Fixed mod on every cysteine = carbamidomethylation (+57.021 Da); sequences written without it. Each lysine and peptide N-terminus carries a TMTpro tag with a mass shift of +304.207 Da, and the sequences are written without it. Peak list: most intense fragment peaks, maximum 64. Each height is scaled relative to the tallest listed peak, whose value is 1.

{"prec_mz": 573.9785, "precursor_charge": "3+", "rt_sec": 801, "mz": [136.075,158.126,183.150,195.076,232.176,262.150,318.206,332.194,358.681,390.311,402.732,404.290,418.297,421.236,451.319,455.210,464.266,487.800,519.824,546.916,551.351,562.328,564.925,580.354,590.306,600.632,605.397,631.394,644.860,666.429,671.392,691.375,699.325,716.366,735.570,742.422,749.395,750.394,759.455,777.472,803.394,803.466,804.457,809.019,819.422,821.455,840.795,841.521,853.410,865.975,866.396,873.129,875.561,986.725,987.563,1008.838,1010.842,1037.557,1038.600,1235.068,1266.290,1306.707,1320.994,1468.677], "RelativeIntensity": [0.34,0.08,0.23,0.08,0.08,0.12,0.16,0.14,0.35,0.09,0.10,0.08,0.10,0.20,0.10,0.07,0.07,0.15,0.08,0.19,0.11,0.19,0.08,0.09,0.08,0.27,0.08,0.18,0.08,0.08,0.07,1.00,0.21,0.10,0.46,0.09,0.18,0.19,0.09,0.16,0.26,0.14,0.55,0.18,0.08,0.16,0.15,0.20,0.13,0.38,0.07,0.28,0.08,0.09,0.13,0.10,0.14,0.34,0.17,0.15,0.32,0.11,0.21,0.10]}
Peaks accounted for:
262.15: y2
358.68: y6 2+
455.21: internal PLDE
562.33: b2
691.38: b3
699.33: y6-NH3
716.37: y6
803.39: y7
804.46: b4
Leading candidate: WAELLSPLDESR (99%)
Elemental formula: C71[13C]7H123N17[15N]2O24 | Calculated mass: 1718.9164 Da | Precursor mass error: -1.6 ppm | Cleavages seen: 6 of 11 | Protein: Proline-rich protein 36 (PRR36, Q9H6K5) | Organism: Homo sapiens | Neutral mass: 1718.914 Da | Stretches of unproven order: W1-A2, P7-E10, S11-R12

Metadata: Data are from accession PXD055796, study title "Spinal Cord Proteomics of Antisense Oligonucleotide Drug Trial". Sample organism: Homo sapiens. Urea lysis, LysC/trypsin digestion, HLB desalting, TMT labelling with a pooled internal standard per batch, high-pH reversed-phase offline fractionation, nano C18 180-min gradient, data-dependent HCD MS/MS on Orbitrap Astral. Sample conditions: run type: fraction series; material: spinal cord tissue; extract: high-pH reversed-phase peptide fraction; fraction: 86. Digestion: trypsin. Measured on Orbitrap Astral (HCD).